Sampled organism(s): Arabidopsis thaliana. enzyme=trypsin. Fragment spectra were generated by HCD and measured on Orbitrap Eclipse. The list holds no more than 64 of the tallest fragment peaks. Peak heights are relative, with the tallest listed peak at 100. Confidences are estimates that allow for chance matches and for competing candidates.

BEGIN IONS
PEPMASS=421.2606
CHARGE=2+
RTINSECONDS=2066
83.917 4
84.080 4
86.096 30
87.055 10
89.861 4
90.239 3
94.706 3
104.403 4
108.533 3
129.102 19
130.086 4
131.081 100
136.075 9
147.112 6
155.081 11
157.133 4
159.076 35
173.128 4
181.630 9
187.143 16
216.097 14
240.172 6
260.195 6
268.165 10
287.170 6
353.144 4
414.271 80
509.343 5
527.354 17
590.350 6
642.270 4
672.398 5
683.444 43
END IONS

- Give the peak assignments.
  147.11	y(1) +K
260.20	y(2) +I
414.27	y(4) +PG
527.35	y(5) +L
683.44	y(7) +GV
159.08	b(2) +SA
216.10	b(3) +G
129.10	y(1)-18
130.09	y(1)-17
131.08	a(2)
155.08	internal PG
268.17	internal LPG
84.08	imm(K-17)
86.10	imm(L/I)

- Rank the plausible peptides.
  1) SAGVLPGIK, 99%

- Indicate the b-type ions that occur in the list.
  b2 and b3.

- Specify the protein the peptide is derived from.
  Fructose-bisphosphate aldolase 6, cytosolic (FBA6, Q9SJQ9), residues 95 to 103.